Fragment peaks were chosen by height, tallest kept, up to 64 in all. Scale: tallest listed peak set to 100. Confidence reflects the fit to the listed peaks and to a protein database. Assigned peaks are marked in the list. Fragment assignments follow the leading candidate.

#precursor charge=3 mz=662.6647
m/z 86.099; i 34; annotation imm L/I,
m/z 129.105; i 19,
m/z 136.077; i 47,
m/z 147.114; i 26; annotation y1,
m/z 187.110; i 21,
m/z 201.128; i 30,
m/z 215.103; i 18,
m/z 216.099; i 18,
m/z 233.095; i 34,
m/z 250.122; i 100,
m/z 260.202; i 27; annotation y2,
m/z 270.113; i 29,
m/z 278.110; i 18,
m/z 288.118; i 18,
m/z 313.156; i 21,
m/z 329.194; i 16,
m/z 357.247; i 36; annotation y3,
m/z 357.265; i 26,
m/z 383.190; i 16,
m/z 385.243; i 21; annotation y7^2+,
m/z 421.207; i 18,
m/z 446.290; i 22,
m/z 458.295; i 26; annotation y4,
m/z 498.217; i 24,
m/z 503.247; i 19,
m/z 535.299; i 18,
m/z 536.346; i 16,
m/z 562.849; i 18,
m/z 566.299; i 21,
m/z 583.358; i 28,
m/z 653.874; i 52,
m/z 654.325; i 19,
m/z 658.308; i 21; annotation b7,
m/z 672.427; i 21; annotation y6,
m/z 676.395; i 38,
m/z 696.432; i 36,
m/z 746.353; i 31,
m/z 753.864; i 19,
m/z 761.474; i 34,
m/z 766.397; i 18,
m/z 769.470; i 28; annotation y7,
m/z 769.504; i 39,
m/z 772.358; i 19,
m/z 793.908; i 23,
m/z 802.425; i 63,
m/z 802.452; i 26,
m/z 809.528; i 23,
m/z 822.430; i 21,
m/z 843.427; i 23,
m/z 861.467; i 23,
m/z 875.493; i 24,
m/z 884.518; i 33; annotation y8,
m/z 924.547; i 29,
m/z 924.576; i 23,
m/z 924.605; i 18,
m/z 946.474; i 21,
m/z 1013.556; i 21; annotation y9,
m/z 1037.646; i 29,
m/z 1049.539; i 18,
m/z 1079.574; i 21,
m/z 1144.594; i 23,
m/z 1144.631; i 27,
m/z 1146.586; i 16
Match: ALSDDGVSDLEDPTLTPLK (very high, 99%)
Modified residues: none; Precursor error: -5.9 ppm; Matched intensity: 18%; Backbone bonds with an ion: 9 of 18; From protein: Gasdermin-E (GSDME, O60443); Position in protein: 422-440; Protein's organism: Homo sapiens; Order taken from the database: A1-V7, S8-L10, T14-L15

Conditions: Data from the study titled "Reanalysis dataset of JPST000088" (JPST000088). This sample is of Homo sapiens origin. Proteins were cut into peptides with trypsin. Source instrument: TripleTOF 5600.